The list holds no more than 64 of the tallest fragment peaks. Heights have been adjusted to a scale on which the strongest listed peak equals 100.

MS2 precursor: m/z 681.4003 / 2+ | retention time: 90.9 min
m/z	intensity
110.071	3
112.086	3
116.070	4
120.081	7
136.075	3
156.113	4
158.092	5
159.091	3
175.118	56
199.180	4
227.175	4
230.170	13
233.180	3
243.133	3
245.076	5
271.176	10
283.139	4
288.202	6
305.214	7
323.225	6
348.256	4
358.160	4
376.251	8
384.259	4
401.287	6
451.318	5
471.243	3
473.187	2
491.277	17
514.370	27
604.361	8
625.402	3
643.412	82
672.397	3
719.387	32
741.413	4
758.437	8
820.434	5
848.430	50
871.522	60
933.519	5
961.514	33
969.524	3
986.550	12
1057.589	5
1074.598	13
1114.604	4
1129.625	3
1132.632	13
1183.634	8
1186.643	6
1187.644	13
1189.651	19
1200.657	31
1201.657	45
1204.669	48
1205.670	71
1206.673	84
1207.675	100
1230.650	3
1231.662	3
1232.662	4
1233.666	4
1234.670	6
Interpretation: [+304.2071]-ADLDELLIR
Assignment confidence: 0.99
Elemental formula: C54[13C]7H105N13[15N]2O19 | Theoretical neutral mass: 1360.7887 Da | Mass error: -1.9 ppm | Bonds covered: 8 of 8 | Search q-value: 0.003
Ions assigned:
112.086: imm(R-NH3)
158.092: y1-NH3
175.118: y1
199.180: internal LL-CO
227.175: internal LL
243.133: internal EL
245.076: internal DE
271.176: y2-NH3
288.202: y2
305.214: cleaved tag
348.256: a1
358.160: internal LDE
376.251: b1
384.259: y3-NH3
401.287: y3
471.243: internal LDEL
473.187: internal DLDE
491.277: b2
514.370: y4
604.361: b3
625.402: y5-H2O
643.412: y5
672.397: prec-H2O 2+
719.387: b4
741.413: y6-NH3
758.437: y6
820.434: a5
848.430: b5
871.522: y7
933.519: a6
961.514: b6
969.524: y8-NH3
986.550: y8
1074.598: b7

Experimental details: Material from Homo sapiens was analysed. Digestion: trypsin. Fragmentation: HCD; instrument: Orbitrap Exploris 480.